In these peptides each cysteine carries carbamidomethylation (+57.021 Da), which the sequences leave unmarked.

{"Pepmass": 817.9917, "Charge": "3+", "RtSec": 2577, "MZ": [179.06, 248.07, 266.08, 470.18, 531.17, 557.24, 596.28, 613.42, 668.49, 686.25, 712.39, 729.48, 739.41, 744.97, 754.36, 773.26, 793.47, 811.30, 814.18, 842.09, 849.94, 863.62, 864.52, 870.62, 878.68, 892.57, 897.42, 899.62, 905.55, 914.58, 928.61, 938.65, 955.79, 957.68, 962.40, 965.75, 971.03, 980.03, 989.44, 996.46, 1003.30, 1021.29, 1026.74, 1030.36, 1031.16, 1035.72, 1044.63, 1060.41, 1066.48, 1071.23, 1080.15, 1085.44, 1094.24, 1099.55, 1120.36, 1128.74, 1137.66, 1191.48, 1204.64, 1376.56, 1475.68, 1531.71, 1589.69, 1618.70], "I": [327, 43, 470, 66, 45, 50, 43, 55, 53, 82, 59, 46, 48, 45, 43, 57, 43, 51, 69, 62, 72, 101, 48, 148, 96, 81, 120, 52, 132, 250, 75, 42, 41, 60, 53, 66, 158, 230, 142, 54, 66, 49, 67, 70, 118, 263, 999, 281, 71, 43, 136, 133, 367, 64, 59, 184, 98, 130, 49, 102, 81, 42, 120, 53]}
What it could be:
#1 ACTHSESSEAMGQVNHTMEVSC - high
Calculated mass: 2450.9559 Da | Mass error: -1.1 ppm | Explained intensity: 66% | Cleavages seen: 16 of 21 | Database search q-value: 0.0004 | Precursor neutral mass: 2450.953 Da
Peaks accounted for:
179.06  y1
248.07  y2-H2O
266.08  y2
470.18  b4
557.24  b5
596.28  b11++
686.25  b6
729.48  b14-H2O++
773.26  b7
905.55  b17-H2O++
914.58  b17++
971.03  b18-H2O++
980.03  b18++
989.44  b9
1035.72  b19-H2O++
1044.63  b19++
1060.41  b10
1085.44  b20-NH3++ or b20-H2O++
1094.24  b20++
1128.74  b21-H2O++
1137.66  b21++
1191.48  b11
1204.64  y10
1376.56  b13
1475.68  b14
1589.69  b15

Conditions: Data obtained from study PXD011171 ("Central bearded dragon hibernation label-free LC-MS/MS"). Organism of origin: Pogona vitticeps. Digestion enzyme: trypsin. The mass spectrometer was Orbitrap Fusion Lumos. Expect fragment mass errors of up to 0.5 m/z.